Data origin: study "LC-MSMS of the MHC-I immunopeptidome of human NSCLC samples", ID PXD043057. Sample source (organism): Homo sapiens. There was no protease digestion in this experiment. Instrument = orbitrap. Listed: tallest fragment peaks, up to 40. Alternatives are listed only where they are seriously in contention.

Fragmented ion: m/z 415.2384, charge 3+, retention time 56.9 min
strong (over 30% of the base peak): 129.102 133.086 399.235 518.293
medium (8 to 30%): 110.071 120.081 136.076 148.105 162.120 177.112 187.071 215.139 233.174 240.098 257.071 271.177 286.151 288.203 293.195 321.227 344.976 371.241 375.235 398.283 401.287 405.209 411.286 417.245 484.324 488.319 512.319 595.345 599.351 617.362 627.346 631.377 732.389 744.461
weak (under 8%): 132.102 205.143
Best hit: REILDESLRL
Match probability: 0.99
Precursor error: +0.1 ppm | Intensity explained: 34% | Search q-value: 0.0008 | Organism: Homo sapiens | Observed mass: 1242.693 Da | Residues whose order the peaks leave open: R1-E2
Marked peaks: 132.10 = y1+, 271.18 = y2-NH3+, 286.15 = b2+, 288.20 = y2+, 371.24 = a3+, 399.24 = b3+, 401.29 = y3+, 484.32 = a4+, 488.32 = y4+, 512.32 = b4+, 599.35 = y5-H2O+, 617.36 = y5+, 627.35 = b5+, 732.39 = y6+